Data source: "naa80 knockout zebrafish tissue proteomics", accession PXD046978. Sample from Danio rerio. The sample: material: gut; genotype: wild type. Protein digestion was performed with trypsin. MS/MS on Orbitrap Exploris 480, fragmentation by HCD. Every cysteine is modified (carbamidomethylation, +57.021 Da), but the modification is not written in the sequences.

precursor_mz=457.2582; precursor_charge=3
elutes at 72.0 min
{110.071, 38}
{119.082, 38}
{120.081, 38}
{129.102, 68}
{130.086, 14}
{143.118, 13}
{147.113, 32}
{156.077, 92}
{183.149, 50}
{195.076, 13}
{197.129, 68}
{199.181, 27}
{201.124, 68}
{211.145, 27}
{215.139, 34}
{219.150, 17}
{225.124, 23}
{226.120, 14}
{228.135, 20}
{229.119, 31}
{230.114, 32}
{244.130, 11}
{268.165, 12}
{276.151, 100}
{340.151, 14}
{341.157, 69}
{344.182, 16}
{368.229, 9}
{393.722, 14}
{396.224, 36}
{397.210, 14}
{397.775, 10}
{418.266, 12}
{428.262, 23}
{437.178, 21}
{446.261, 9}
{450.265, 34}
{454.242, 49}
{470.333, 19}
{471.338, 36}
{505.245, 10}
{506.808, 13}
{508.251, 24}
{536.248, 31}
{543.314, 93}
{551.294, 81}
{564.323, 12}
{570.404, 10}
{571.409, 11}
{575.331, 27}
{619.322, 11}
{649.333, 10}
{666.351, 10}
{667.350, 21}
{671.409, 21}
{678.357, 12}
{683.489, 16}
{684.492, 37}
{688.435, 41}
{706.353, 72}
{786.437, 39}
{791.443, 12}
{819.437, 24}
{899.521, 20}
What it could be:
1. ELDLLDKPGLEK (high)
PTMs: none | Chemical formula: C61H104N14O21 | Monoisotopic mass: 1368.7500 Da | Error: +2.0 ppm | Explained intensity: 27% | Bonds covered: 8 of 11 | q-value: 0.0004 | From protein: UDP-glucose 4-epimerase (gale, F1Q5H4) | Cleavage: one end was not made by the enzyme
Identified fragments:
129.102 y1-H2O
130.086 y1-NH3
147.113 y1
215.139 a2
225.124 b2-H2O
268.165 internal-PGL
340.151 b3-H2O
393.722 y7^2+
397.210 internal-PGLE
446.261 y4
450.265 y8^2+
454.242 b8-NH3^2+
506.808 y9^2+
543.314 y5
564.323 y10^2+
671.409 y6
786.437 y7
899.521 y8